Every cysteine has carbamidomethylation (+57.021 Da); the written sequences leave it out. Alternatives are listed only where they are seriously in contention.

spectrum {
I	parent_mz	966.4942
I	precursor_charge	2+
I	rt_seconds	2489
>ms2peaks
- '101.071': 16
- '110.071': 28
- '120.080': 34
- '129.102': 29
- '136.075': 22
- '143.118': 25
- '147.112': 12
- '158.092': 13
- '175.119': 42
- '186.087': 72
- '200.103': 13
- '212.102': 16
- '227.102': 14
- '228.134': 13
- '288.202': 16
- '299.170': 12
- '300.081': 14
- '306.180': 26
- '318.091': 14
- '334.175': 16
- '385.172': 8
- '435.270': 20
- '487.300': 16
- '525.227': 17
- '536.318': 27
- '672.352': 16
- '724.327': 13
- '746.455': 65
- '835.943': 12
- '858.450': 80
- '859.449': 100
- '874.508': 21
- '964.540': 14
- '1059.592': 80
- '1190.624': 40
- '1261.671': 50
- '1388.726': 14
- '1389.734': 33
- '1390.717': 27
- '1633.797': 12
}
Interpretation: ANIGDAQAMGQQPITFLR via the M+1 peak (0.90)
Chemical formula: C83H135N25O26S | Theoretical neutral mass: 1929.9731 Da | Intensity explained: 54% | Species: Homo sapiens | Measured neutral mass: 1930.974 Da (M+1 peak) | Order not fixed by the main ion series: A1-N2, G4-A6, G10-Q11, P13-I14
Marked peaks: 101.071 -> imm. Q, 120.080 -> imm. F, 158.092 -> a2, 175.119 -> y1, 186.087 -> b2, 200.103 -> internal AQ, 228.134 -> internal NI, 288.202 -> y2, 299.170 -> b3, 435.270 -> y3, 525.227 -> b6-NH3, 536.318 -> y4, 724.327 -> b8-NH3, 746.455 -> y6, 874.508 -> y7, 1059.592 -> y9, 1190.624 -> y10, 1261.671 -> y11, 1389.734 -> y12

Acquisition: Source organism: Homo sapiens. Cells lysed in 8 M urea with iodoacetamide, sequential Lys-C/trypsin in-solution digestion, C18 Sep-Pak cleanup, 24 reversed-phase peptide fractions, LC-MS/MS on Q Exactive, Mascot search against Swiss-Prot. Conditions of this sample: run type: fraction series; strain: HCCLM3; material: cells; health: hepatocellular carcinoma; method: Q Exactive, data-dependent LC-MS/MS. Precursors were fragmented using HCD.